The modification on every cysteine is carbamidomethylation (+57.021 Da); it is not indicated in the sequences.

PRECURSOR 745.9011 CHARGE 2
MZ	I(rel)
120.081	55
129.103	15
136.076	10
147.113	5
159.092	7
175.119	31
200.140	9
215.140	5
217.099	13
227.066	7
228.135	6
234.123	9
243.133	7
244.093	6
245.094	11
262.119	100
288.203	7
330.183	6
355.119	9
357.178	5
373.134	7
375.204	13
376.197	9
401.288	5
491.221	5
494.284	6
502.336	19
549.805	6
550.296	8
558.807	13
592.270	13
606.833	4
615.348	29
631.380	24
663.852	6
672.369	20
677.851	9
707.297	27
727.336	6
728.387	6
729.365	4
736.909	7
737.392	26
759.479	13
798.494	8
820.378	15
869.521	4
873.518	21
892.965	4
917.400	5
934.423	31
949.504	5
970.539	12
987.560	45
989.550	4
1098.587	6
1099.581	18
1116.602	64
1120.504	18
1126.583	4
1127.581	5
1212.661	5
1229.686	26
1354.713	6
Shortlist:
1. FNIENNKETLLR [99%]
Modified residues: none | Elemental formula: C65H107N19O21 | Precursor mass error: -0.8 ppm | Intensity explained: 70% | Backbone bonds with an ion: 11 of 11 | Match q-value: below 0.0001 | Neutral mass: 1489.788 Da
Annotation: y1 at 175.119, y2 at 288.203, y3 at 401.288, y4 at 502.336, y5 at 631.380, y6 at 759.479, y7 at 873.518, y8 at 987.560, y8++ at 494.284, y9 at 1116.602, y9++ at 558.807, y10 at 1229.686, y10++ at 615.348, y11++ at 672.369, b2 at 262.119, b3 at 375.204, y8-NH3 at 970.539, y9-H2O at 1098.587, y9-NH3 at 1099.581, y9-H2O++ at 549.805, y9-NH3++ at 550.296, y10-NH3 at 1212.661, y10-NH3++ at 606.833, y11-NH3++ at 663.852, b2-NH3 at 245.094, a2 at 234.123, parent-NH3++ at 737.392, int NI-CO at 200.140, int TL at 215.140, int NI at 228.135, int IE at 243.133, int EN at 244.093, int NIE at 357.178, imm(F) at 120.081
Probably co-isolated: EDQWNIDTDSNR (2+, m/z 746.82): b3 at 373.134, y3 at 376.197, y4 at 491.221, y5 at 592.270, y6 at 707.297, y7 at 820.378, y8 at 934.423, y9 at 1120.504

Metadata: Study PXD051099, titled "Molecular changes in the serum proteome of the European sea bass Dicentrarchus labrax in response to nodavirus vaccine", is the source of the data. Organism of origin: Dicentrarchus labrax. Sample conditions: material: blood serum. Proteins were digested with trypsin. Acquired on Orbitrap Exploris 480.